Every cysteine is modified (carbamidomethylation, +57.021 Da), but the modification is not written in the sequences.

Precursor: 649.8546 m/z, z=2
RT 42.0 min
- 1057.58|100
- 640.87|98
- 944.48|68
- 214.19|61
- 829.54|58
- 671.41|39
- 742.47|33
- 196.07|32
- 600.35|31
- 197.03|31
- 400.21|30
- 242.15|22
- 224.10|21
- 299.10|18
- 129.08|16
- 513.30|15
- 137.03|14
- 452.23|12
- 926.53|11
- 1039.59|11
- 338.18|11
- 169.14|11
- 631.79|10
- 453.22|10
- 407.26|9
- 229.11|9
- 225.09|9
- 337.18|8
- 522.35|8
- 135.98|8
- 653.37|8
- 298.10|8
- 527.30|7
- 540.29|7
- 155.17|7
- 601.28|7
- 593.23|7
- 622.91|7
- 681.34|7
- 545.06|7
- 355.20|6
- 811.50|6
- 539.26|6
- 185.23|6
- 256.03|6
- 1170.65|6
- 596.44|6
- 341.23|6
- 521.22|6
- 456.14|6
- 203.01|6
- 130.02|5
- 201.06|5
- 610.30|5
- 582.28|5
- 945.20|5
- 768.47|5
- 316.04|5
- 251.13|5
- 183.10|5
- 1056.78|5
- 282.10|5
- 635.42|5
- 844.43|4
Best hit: QILDSAASLTGSK(+8) (near certain)
Mods: a heavy SILAC label on K13 | Elemental formula: C48[13C]6H95N13[15N]2O21 | Theoretical neutral mass: 1297.6969 Da | Explained intensity: 73% | Protein: Proliferation marker protein Ki-67 (MKI67, P46013) | Organism: Homo sapiens | Order not fixed by the main ion series: G11-S12
Peak annotations: 1057.58 [y11] | 640.87 [parent-H2O²⁺] | 944.48 [y10] | 214.19 [a2] | 829.54 [y9] | 671.41 [y7] | 742.47 [y8] | 600.35 [y6] | 400.21 [y4] | 242.15 [y2 or b2] | 224.10 [b2-H2O or y2-H2O] | 299.10 [y3] | 513.30 [y5] | 137.03 [y1-H2O] | 452.23 [b4-H2O] | 926.53 [y10-H2O] | 1039.59 [b11-H2O or y11-H2O] | 338.18 [b3-NH3] | 337.18 [b3-H2O] | 653.37 [y7-H2O] | 540.29 [b5-NH3] | 155.17 [y1] | 601.28 [y6 isotope] | 681.34 [b7-H2O] | 355.20 [b3] | 811.50 [y9-H2O] | 539.26 [b5-H2O] | 1170.65 [y12] | 610.30 [b6-H2O] | 582.28 [y6-H2O] | 768.47 [b8-H2O] | 282.10 [y3-NH3]

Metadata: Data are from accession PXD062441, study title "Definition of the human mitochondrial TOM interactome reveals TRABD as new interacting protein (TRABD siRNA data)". Organism(s): Homo sapiens. SILAC-labelled HEK293 Flp-In T-REx cells, siRNA knockdown for 72 h, equal lysate amounts mixed, urea lysis, reduction/alkylation, tryptic in-solution digestion; Vanquish Neo UHPLC coupled to Orbitrap Ascend Tribrid. Recorded for this sample: strain: HEK293 Flp-In T-REx; material: whole cell lysate; medium: SILAC DMEM high glucose with 10% dialyzed FBS; time: 72 h after siRNA transfection; silac mix: TRABD siRNA versus non-targeting siRNA. The digest was prepared with trypsin. Acquisition details: instrument Orbitrap Ascend, fragmentation HCD. Fragment m/z values are accurate only to about 0.5.